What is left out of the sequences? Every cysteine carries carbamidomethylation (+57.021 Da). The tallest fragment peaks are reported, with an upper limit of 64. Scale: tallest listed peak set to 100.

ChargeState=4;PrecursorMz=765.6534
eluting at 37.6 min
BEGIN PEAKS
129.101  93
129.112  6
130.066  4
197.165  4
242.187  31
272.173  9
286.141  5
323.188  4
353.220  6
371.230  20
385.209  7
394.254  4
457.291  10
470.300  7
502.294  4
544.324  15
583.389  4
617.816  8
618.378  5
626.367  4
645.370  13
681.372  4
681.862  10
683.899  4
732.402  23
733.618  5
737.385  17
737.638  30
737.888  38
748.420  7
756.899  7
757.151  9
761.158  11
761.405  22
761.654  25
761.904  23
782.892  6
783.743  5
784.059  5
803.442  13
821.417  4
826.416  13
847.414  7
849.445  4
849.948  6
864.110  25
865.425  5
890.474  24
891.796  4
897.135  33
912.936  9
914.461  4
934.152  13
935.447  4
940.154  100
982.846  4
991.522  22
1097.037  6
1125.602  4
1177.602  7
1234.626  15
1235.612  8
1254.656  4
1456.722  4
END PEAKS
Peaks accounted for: 272.17 (y2 +PR), 457.29 (y4 +GK), 544.32 (y5 +S), 645.37 (y6 +T), 323.19 (y6^2), 732.40 (y7 +S), 803.44 (y8 +A), 890.47 (y9 +S), 991.52 (y10 +T), 1177.60 (y11 +W), 1234.63 (y12 +G), 617.82 (y12^2), 681.86 (y13^2 +K), 782.89 (y15^2 +SD), 847.41 (y16^2 +E), 912.94 (y17^2 +M), 1097.04 (y21^2), 826.42 (y23^3 +QR), 864.11 (y24^3 +L), 897.14 (y25^3 +V), 940.15 (y26^3 +E), 982.85 (y27^3 +K), 737.39 (y27^4), 242.19 (b2 +LK), 371.23 (b3 +E), 470.30 (b4 +V), 583.39 (b5 +L), 618.38 (b11^2), 683.90 (b12^2 +M), 748.42 (b13^2 +E), 849.45 (b15^2 +SD), 353.22 (b3-H2O), 761.16 (prec-H2O^4), 761.41 (prec-NH3^4), 737.64 (y27^4 M+1), 737.89 (y27^4 M+2), 761.65 (prec-NH3^4 M+1), 761.90 (prec-NH3^4 M+2), 849.95 (b15^2 M+1)
Top hit: LKEVLQRPASIMESDKGWTSASTSGKPR (prob. 99%)
Molecular formula: C131H219N39O43S | Bonds covered: 20 of 27 | Protein's organism: Homo sapiens | Observed mass: 3058.584 Da | Order taken from the database: Q6-R7, P8-I11, S14-D15, G25-K26, P27-R28

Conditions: Origin (species): Homo sapiens. Digestion was done with trypsin. Acquired with HCD fragmentation.